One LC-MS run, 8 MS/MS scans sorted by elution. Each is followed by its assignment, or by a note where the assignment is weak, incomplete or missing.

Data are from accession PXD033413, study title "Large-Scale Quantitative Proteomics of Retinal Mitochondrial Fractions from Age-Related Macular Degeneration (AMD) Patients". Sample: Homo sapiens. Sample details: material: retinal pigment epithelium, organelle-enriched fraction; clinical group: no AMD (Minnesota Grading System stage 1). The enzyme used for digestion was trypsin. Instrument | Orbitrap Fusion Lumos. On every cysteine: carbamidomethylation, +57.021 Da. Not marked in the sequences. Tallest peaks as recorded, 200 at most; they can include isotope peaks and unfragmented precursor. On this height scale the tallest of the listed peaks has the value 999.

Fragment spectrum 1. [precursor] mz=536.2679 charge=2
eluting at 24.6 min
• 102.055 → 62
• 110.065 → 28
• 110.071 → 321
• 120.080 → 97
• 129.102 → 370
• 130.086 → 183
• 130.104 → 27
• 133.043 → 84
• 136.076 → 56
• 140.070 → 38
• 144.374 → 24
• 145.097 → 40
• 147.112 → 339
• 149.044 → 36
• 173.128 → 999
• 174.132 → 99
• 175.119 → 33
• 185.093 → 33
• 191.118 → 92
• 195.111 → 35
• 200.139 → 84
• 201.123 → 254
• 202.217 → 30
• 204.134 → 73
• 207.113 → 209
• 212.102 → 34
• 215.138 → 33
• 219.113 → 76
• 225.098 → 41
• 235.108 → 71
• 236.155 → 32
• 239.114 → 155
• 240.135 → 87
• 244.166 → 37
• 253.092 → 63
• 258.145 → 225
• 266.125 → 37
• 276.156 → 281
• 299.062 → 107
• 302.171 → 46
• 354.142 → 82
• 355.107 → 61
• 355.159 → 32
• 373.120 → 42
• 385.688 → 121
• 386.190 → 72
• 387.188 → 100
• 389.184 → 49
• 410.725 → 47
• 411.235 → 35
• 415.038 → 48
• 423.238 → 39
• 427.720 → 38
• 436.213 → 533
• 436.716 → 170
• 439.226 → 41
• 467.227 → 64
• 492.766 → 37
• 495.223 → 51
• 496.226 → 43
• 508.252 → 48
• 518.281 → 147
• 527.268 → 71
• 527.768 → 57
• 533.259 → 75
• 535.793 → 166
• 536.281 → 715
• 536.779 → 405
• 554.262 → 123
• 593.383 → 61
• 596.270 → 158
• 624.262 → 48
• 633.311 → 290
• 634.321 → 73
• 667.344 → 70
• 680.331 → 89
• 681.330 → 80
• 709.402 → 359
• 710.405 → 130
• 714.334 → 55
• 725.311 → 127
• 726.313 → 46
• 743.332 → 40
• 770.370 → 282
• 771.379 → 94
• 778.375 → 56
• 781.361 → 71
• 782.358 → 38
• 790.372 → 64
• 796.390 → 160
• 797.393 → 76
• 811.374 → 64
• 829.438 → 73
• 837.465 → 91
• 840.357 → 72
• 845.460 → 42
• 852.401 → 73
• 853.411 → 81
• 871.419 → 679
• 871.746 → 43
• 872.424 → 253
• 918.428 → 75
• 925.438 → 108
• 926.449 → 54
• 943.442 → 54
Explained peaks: E immonium 102.055, H immonium 110.071, y1-18 129.102, y1-17 130.086, y1-18 iso1 130.104, y1 147.112, a2 173.128, a2 iso1 174.132, b2 201.123, int(IT) 215.138, int(HD-28) 225.098, int(TH) 239.114, int(HD) 253.092, y2-18 258.145, y2 276.156, b3 302.171, int(THD) 354.142, y6(2+) 385.688, y6(2+) iso1 386.190, y3-18 387.188, a4 411.235, y7(2+) 436.213, y7(2+) iso1 436.716, b4 439.226, int(ITHD) 467.227, int(HDIE) 495.223, y4 518.281, precursor-18(2+) 527.268, precursor-18(2+) iso1 527.768, b5 554.262, y5 633.311, b6 667.344, y6 770.370, y6 iso1 771.379, b7-18 778.375, b7 796.390, b7 iso1 797.393, y7-18 853.411, y7 871.419, y7 iso1 872.424, b8 925.438, b8 iso1 926.449
Sequence: SITHDIEEK - 0.99
Theoretical neutral mass: 1070.5244 Da; Precursor mass error: -2.9 ppm; Protein match: Septin-9 (SEPTIN9, Q9UHD8); Order not fixed by the main ion series: S1-I2

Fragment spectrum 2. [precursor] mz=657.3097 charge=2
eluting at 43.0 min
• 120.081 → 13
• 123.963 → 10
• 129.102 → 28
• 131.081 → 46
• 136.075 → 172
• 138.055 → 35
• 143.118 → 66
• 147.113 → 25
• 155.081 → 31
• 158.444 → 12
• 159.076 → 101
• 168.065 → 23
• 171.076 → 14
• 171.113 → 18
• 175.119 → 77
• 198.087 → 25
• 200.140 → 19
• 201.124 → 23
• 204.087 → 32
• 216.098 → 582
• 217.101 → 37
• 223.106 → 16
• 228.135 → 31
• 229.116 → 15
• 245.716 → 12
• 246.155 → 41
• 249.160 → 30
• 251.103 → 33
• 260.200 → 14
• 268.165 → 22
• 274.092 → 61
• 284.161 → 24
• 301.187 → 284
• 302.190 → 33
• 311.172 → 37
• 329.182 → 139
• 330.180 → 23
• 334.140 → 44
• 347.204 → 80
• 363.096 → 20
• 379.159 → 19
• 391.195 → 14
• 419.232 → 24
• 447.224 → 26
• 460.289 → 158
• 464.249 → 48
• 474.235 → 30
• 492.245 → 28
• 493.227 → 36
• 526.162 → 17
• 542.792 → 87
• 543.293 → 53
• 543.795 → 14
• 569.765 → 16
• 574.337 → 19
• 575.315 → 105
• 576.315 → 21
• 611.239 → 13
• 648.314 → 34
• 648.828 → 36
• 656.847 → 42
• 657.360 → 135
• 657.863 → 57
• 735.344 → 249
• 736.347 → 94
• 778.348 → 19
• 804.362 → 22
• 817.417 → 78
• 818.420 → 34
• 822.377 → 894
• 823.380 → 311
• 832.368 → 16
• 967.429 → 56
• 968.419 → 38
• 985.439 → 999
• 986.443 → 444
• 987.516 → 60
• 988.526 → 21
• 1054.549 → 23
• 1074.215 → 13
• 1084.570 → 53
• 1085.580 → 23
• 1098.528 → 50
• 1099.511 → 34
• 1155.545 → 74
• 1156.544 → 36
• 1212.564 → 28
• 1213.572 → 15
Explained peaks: a2 131.081, Y immonium 136.075, int(GL-28) 143.118, b2 159.076, int(GL) 171.113, y1 175.119, b3-18 198.087, int(DI-28) 201.124, b3 216.098, b3 iso1 217.101, int(YS-28) 223.106, int(GGL) 228.135, int(DI) 229.116, y2 246.155, int(YS) 251.103, a4 301.187, a4 iso1 302.190, b4-18 311.172, b4 329.182, y3-17 330.180, y3 347.204, int(SCD) 363.096, int(GGLY) 391.195, y4 460.289, a5 464.249, b5-18 474.235, b5 492.245, y8(2+) 493.227, int(YSCD) 526.162, y10-17(2+) 569.765, y5 575.315, y5 iso1 576.315, y6 735.344, y6 iso1 736.347, y7-18 804.362, y7 822.377, y7 iso1 823.380, y8-17 968.419, y8 985.439, y8 iso1 986.443, y9 1098.528, y10 1155.545, y10 iso1 1156.544, y11 1212.564, y11 iso1 1213.572
Sequence: TGGLYSCDITAR - 0.99
Theoretical neutral mass: 1312.6082 Da; Precursor mass error: -2.5 ppm; Protein match: Integrin alpha-6 (ITGA6, P23229); Order not fixed by the main ion series: none

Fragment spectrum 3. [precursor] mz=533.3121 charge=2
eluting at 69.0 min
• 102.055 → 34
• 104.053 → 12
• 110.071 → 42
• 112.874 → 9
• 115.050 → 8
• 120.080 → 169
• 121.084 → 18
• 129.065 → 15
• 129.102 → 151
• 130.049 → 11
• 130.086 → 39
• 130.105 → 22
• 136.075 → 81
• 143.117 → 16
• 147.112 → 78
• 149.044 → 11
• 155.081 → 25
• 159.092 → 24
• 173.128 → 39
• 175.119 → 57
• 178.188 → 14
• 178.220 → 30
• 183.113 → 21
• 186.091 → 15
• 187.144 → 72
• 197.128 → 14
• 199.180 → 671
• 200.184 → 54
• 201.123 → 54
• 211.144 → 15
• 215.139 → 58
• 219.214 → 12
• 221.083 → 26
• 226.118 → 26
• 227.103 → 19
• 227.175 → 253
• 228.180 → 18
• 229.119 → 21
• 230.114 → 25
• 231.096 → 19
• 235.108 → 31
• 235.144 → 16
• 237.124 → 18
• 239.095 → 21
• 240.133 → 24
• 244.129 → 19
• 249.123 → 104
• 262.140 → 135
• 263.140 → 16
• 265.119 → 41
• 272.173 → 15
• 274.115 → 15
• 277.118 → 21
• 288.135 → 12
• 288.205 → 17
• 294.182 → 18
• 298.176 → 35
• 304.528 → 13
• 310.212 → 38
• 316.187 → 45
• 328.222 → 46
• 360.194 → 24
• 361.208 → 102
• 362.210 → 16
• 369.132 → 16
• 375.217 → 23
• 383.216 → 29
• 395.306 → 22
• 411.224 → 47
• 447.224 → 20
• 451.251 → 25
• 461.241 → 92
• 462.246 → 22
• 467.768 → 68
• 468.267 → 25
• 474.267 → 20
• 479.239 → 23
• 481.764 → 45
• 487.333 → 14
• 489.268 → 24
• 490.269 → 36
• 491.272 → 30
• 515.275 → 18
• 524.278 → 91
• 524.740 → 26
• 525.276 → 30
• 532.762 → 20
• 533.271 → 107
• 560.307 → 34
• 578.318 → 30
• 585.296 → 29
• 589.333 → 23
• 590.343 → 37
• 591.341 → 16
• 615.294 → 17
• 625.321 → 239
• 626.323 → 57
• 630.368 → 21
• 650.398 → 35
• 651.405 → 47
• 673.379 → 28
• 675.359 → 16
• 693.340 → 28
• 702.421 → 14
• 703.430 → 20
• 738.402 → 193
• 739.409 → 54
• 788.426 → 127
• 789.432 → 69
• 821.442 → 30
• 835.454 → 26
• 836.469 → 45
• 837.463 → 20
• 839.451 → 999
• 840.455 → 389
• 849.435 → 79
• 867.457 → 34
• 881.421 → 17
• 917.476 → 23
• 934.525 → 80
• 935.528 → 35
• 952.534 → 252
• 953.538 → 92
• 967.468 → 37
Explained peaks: y1-18 129.102, y1-17 130.086, y1-18 iso1 130.105, Y immonium 136.075, y1 147.112, int(LT-28) 187.144, int(LT-18) 197.128, a2 199.180, a2 iso1 200.184, int(LT) 215.139, b2 227.175, b2 iso1 228.180, int(YV-28) 235.144, int(TY-28) 237.124, y2-18 244.129, y2 262.140, int(YV) 263.140, int(TY) 265.119, int(TLT-18) 298.176, b3-18 310.212, int(TLT) 316.187, b3 328.222, y3 361.208, y3 iso1 362.210, y7-18(2+) 411.224, y8-18(2+) 467.768, y8-18(2+) iso1 468.267, y5 625.321, y5 iso1 626.323, y6 738.402, y6 iso1 739.409, y7-18 821.442, y7 839.451, y7 iso1 840.455, y8-18 934.525, y8-18 iso1 935.528, y8 952.534, y8 iso1 953.538
Sequence: ILTLTYVDK - 0.99
Theoretical neutral mass: 1064.6118 Da; Precursor mass error: -2.0 ppm; Protein match: Signal recognition particle receptor subunit alpha (SRPRA, P08240); Order not fixed by the main ion series: T5-Y6

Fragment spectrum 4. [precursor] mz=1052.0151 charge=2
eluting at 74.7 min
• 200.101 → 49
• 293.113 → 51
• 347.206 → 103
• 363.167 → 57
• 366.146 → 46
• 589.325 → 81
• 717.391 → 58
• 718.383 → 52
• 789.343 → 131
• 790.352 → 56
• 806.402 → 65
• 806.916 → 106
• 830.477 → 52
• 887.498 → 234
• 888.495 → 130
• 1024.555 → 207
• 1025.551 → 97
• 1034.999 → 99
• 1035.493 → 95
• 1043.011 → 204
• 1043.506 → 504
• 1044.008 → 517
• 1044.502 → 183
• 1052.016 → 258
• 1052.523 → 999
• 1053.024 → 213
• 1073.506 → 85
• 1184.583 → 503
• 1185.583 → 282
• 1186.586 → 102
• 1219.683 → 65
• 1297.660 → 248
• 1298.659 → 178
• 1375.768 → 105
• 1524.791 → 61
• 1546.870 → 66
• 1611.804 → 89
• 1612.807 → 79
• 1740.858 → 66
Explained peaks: b2 200.101, int(YE) 293.113, y3 347.206, b3 363.167, y5 589.325, y6 717.391, b7-17 789.343, b7-17 iso1 790.352, y14(2+) 806.402, y7 830.477, y8 887.498, y8 iso1 888.495, y9 1024.555, y9 iso1 1025.551, precursor-18(2+) 1043.011, precursor-17(2+) 1043.506, precursor-17(2+) iso1 1044.008, precursor-17(2+) iso2 1044.502, precursor(2+) 1052.016, y10 1184.583, y10 iso1 1185.583, y10 iso2 1186.586, y11 1297.660, y11 iso1 1298.659, y13 1524.791, y14 1611.804, y14 iso1 1612.807, y15 1740.858
Sequence: QAYESNLICHGLQLEATR - 0.99
Theoretical neutral mass: 2102.0215 Da; Precursor mass error: -2.8 ppm; Protein match: Anoctamin-6 (ANO6, Q4KMQ2); Order not fixed by the main ion series: Q1-A2, N6-L7, L14-E15, A16-R18

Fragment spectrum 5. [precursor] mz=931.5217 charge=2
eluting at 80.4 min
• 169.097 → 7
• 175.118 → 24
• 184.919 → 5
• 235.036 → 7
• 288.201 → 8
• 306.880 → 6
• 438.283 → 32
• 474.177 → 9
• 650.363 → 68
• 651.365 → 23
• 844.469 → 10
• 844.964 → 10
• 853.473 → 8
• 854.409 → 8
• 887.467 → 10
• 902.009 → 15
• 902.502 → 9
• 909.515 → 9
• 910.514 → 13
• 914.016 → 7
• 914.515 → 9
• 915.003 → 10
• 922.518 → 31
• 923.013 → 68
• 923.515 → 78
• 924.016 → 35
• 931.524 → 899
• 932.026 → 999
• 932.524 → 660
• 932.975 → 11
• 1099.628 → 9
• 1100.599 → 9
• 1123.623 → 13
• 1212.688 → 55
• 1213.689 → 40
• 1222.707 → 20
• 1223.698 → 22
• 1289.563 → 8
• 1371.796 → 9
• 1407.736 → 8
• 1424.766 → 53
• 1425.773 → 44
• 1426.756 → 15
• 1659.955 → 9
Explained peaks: b2 169.097, y1 175.118, y2 288.201, b4 438.283, b6 650.363, b6 iso1 651.365, b15(2+) 844.469, b15(2+) iso1 844.964, precursor-18(2+) 922.518, precursor-17(2+) 923.013, precursor-17(2+) iso1 923.515, precursor-17(2+) iso2 924.016, precursor(2+) 931.524, precursor(2+) iso1 932.026, precursor(2+) iso2 932.524, b10 1123.623, y10 1212.688, y10 iso1 1213.689, b11 1222.707, y12-17 1407.736, y12 1424.766, y12 iso1 1425.773
Sequence: APIRPDIVNFVHTNLR - 0.90
Theoretical neutral mass: 1861.0323 Da; Precursor mass error: -1.8 ppm; Protein match: Large ribosomal subunit protein uL4 (RPL4, P36578); Order not fixed by the main ion series: A1-P2, I3-R4, P5-D6, I7-F10, H12-N14

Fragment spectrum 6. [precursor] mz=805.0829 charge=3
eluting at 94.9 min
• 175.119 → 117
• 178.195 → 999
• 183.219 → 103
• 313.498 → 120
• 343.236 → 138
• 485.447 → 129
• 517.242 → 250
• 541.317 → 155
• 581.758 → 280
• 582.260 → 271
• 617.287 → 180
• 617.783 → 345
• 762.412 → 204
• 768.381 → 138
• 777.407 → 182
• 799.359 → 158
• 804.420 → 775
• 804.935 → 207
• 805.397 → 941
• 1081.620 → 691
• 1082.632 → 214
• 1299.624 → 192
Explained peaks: y3 343.236, b8(2+) 517.242, y10(2+) 541.317, b9(2+) 581.758, b9(2+) iso1 582.260, b10(2+) 617.287, y10 1081.620, y10 iso1 1082.632
Sequence: KDNDFIYHEAVPALDTLQPVK - 0.90
Theoretical neutral mass: 2412.2325 Da; Precursor mass error: -2.3 ppm; Protein match: Tyrosine-protein phosphatase non-receptor type 23 (PTPN23, Q9H3S7); Order not fixed by the main ion series: K1-H8, P12-Q18, P19-K21

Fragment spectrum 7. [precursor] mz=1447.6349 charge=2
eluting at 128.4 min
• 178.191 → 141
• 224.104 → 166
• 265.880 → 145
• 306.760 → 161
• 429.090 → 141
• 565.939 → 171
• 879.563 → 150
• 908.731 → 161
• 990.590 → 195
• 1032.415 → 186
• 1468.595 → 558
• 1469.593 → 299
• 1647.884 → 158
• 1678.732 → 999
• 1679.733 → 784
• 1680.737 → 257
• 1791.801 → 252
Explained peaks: b9 1032.415, y12 1468.595, y12 iso1 1469.593, y14 1678.732, y14 iso1 1679.733, y14 iso2 1680.737, y15 1791.801
Sequence: EMVEEDLDAALPLPDEDEEDLSEYK - 0.60

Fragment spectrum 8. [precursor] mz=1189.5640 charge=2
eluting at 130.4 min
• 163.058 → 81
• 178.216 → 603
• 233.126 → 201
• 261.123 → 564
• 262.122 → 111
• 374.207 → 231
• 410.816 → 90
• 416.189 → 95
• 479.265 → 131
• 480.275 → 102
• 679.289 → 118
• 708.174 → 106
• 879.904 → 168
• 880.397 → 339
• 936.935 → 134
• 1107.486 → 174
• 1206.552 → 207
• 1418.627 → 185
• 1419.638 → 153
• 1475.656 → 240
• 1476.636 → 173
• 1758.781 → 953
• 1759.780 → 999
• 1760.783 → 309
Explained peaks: int(PY) 261.123, int(PYI) 374.207, y5 679.289, y15(2+) 879.904, y9 1107.486, y10 1206.552, y12 1418.627, y12 iso1 1419.638, y13 1475.656, y15 1758.781, y15 iso1 1759.780, y15 iso2 1760.783
Sequence: VFPYIPWGPDVNNTVCTNER - 0.90
Theoretical neutral mass: 2377.1161 Da; Precursor mass error: -1.1 ppm; Protein match: Mitochondrial Rho GTPase 1 (RHOT1, Q8IXI2); Order not fixed by the main ion series: V1-I5, P6-W7, P9-D10, N12-V15, C16-R20